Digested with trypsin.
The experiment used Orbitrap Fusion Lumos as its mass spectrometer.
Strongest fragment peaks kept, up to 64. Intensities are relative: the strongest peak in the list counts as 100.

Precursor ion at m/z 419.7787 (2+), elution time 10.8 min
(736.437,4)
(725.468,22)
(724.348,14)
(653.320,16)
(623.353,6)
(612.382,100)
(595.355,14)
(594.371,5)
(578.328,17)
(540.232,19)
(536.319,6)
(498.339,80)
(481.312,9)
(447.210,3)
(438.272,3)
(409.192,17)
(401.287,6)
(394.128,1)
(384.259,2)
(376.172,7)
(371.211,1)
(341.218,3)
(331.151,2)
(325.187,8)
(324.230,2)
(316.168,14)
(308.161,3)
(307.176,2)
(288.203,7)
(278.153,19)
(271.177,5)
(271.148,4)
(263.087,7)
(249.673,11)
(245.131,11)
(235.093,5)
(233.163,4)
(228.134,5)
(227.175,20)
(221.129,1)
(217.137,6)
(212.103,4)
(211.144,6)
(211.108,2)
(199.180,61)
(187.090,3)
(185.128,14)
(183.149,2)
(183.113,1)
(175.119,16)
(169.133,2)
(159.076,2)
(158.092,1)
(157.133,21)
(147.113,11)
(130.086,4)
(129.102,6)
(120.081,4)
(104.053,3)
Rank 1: LLNPLIR - confident
PTMs: none
Error: -0.9 ppm
Intensity explained: 59%
Fragment assignments: 158.09 -> y1-NH3+ | 175.12 -> y1+ | 183.15 -> int PL-CO | 199.18 -> a2+ | 211.14 -> int PL | 212.10 -> int NP | 227.18 -> b2+ | 228.13 -> int LN | 249.67 -> y4++ | 271.18 -> y2-NH3+ | 288.20 -> y2+ | 324.23 -> int PLI | 325.19 -> int LNP | 341.22 -> b3+ | 384.26 -> y3-NH3+ | 401.29 -> y3+ | 438.27 -> b4+ | 481.31 -> y4-NH3+ | 498.34 -> y4+ | 595.36 -> y5-NH3+ | 612.38 -> y5+ | 725.47 -> y6+